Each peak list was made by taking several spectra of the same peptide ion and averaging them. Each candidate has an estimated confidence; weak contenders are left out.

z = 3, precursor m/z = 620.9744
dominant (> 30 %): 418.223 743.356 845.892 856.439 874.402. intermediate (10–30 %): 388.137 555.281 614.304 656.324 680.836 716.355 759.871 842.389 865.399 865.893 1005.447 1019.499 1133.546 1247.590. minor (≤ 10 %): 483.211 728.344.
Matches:
1) IGGDSALNNYLSTHPSSK (99%)
Formula: C79H125N23O29 | Calculated monoisotopic mass: 1859.9014 Da | Residues the ladder does not order: G3-D4, P15-K18
Annotated peaks: 418.223: y4, 483.211: b6-H2O, 555.281: y5, 614.304: b7, 656.324: y6, 680.836: y12 2+, 716.355: y13 2+, 728.344: b8, 743.356: y7, 759.871: y14 2+, 842.389: b9, 845.892: y16 2+, 856.439: y8, 865.399: y17-H2O 2+, 865.893: y17-NH3 2+, 874.402: y17 2+, 1005.447: b10, 1019.499: y9, 1133.546: y10, 1247.590: y11

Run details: The sample analysed here came from Zea mays. Fragmentation technique: CID.